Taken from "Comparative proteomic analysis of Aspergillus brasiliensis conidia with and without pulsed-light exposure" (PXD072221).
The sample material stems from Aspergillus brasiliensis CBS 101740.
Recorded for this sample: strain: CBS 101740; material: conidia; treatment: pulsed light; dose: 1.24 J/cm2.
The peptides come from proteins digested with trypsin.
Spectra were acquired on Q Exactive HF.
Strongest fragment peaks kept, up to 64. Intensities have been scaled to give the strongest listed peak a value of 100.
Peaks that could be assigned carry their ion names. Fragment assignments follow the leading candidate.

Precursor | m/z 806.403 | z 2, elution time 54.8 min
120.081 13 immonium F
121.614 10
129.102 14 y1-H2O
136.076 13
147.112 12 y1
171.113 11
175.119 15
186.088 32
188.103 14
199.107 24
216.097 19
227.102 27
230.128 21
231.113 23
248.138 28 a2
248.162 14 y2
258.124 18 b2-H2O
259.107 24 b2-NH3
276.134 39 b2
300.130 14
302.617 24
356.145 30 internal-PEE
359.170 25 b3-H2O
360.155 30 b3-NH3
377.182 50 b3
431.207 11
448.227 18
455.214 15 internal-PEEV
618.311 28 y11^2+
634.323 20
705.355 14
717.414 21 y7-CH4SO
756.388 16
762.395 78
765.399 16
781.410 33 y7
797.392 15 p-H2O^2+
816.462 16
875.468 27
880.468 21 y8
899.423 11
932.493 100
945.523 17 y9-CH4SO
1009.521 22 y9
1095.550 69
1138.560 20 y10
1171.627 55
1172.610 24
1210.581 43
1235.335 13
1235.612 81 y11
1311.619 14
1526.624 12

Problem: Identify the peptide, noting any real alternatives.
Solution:
1. QFTPEEVSSM(ox)VLTK: very high
Looks chimeric with: ANNTDYGLGASVWSR (2+, m/z 805.88): y1 at 175.119, b2 at 186.088, b3 at 300.130, y3 at 448.227, y8 at 875.468, y9 at 932.493, y10 at 1095.550, y11 at 1210.581